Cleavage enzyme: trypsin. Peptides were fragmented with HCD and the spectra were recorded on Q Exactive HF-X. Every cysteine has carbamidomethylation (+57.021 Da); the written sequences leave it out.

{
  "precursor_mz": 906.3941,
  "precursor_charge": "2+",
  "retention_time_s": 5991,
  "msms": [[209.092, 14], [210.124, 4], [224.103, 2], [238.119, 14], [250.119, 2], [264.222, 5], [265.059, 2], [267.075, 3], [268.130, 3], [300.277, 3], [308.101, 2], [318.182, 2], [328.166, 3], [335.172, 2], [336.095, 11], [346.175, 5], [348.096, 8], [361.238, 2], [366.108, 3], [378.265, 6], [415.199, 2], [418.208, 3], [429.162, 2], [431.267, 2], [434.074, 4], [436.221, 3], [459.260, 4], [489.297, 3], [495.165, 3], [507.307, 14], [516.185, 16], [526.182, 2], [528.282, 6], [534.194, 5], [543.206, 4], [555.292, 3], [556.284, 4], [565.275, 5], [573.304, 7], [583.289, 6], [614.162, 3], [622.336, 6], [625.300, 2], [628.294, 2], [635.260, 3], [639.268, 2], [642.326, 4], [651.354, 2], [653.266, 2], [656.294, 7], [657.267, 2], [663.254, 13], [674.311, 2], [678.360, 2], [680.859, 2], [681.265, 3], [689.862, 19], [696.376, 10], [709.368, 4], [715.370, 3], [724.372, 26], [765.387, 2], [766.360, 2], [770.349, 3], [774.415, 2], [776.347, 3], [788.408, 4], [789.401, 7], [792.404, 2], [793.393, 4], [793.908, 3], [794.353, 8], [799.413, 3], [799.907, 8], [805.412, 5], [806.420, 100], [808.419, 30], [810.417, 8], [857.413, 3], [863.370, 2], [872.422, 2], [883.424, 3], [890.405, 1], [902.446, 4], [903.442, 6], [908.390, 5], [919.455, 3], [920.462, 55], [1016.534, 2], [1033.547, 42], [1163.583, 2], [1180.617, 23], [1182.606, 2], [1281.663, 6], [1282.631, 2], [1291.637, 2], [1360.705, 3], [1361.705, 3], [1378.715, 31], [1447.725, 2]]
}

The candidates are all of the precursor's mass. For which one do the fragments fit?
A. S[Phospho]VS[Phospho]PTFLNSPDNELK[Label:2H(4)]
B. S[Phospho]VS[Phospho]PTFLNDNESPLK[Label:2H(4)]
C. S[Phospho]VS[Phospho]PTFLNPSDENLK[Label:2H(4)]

C, sequence S[Phospho]VS[Phospho]PTFLNPSDENLK[Label:2H(4)].

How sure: almost certain, 99%
Peak labels: 264.22: y2, 265.06: internal S[Phospho]P, 267.08: b2, 328.17: internal PTF-H2O, 336.10: b3-H3PO4, 346.18: internal PTF, 348.10: internal S[Phospho]PT-H2O, 361.24: y3-NH3, 366.11: internal S[Phospho]PT, 378.27: y3, 429.16: internal PSDE, 434.07: b3, 459.26: internal PTFL, 489.30: y4-H2O, 507.31: y4, 534.19: b5-H3PO4, 543.21: internal PSDEN, 573.30: internal PTFLN, 614.16: b5-H2O, 622.34: y5, 680.86: y12-H2O++, 681.27: b6-H3PO4, 689.86: y12++, 709.37: y6, 724.37: y13-H3PO4++, 788.41: y7-H2O, 789.40: y7-NH3, 794.35: b7-H3PO4, 806.42: y7, 857.41: prec-H3PO4++, 902.45: y8-H2O, 903.44: y8-NH3, 908.39: b8-H3PO4, 920.46: y8, 1033.55: y9, 1163.58: y10-NH3, 1180.62: y10, 1281.66: y11, 1360.71: y12-H2O, 1361.71: y12-H2O iso1, 1378.72: y12